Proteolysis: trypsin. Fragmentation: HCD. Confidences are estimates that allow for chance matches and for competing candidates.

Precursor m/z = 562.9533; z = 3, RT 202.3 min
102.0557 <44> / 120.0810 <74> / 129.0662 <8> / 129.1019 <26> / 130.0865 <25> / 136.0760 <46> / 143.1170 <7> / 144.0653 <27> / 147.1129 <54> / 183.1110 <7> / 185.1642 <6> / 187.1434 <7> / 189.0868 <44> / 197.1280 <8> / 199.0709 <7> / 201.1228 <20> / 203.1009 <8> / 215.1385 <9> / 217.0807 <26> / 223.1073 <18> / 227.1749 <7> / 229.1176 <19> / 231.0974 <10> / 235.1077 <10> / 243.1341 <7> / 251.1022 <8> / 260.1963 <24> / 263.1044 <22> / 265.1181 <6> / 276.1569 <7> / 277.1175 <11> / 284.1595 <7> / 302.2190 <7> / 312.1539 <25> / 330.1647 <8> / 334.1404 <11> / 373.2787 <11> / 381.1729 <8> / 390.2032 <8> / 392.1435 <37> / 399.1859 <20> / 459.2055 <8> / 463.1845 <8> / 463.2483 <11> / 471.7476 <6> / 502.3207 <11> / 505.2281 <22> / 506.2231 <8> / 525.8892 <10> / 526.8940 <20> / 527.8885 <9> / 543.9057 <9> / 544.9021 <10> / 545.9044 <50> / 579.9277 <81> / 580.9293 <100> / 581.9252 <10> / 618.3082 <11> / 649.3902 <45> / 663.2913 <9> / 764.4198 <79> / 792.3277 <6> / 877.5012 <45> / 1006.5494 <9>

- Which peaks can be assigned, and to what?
  immonium E = 102.0557, immonium F = 120.0810, y1-H2O = 129.1019, y1-NH3 = 130.0865, immonium Y = 136.0760, y1 = 147.1129, IS-H2O internal = 183.1110, y3^2 = 187.1434, a2 = 189.0868, TI-H2O internal = 197.1280, b2-H2O = 199.0709, IS internal = 201.1228, TE-CO internal = 203.1009, TI internal = 215.1385, b2 = 217.0807, SY-CO internal = 223.1073, LI internal = 227.1749, LD internal = 229.1176, TE internal = 231.0974, DF-CO internal = 235.1077, EL internal = 243.1341, SY internal = 251.1022, y2 = 260.1963, DF internal = 263.1044, YT internal = 265.1181, FE internal = 277.1175, b3-H2O = 312.1539, b3 = 330.1647, y3 = 373.2787, FEL internal = 390.2032, DFE internal = 392.1435, b4-H2O = 399.1859, TELD internal = 459.2055, y4 = 502.3207, ELDF internal = 505.2281, y5 = 649.3902, b6-H2O = 663.2913, y6 = 764.4198, b7-H2O = 792.3277, y7 = 877.5012, y8 = 1006.5494

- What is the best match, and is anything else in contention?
  DTISYTELDFELIK
Chance of being right: 0.99

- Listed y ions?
  y1, y2, y3, y4, y5, y6, y7 and y8.